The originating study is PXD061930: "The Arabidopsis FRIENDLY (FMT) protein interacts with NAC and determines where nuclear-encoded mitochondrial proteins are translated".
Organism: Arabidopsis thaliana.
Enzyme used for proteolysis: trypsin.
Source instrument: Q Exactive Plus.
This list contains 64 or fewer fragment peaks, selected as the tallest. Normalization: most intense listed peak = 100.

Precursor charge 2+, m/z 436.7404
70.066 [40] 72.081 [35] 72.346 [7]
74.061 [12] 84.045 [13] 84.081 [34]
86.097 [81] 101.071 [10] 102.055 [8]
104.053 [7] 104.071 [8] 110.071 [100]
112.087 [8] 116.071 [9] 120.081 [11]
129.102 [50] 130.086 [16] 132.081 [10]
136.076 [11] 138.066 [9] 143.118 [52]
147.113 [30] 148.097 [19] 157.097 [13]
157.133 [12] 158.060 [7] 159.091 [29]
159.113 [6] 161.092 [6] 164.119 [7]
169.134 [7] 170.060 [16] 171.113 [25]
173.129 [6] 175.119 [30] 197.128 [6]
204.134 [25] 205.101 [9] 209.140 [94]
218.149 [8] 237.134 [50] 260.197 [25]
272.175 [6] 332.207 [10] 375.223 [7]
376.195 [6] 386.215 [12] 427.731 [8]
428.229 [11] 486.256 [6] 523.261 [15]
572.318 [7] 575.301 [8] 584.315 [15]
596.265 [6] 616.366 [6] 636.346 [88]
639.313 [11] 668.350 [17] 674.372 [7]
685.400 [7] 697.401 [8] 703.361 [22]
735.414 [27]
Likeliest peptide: HVLFSNR - very strong
PTMs: none; Molecular formula: C39H61N13O10; Calculated mass: 871.4664 Da; Explained intensity: 46%; Bonds covered: 6 of 6; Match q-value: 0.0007; Precursor neutral mass: 871.466 Da; Specificity: one end was not made by the enzyme; Residues the ladder does not order: none
Peak annotations: 72.081 imm V; 86.097 imm L/I; 110.071 imm H; 112.087 imm R-NH3; 120.081 imm F; 175.119 y1; 209.140 a2; 237.134 b2; 332.207 b3-H2O; 376.195 y3; 427.731 parent-H2O 2+; 428.229 parent-NH3 2+; 523.261 y4; 584.315 b5; 636.346 y5; 735.414 y6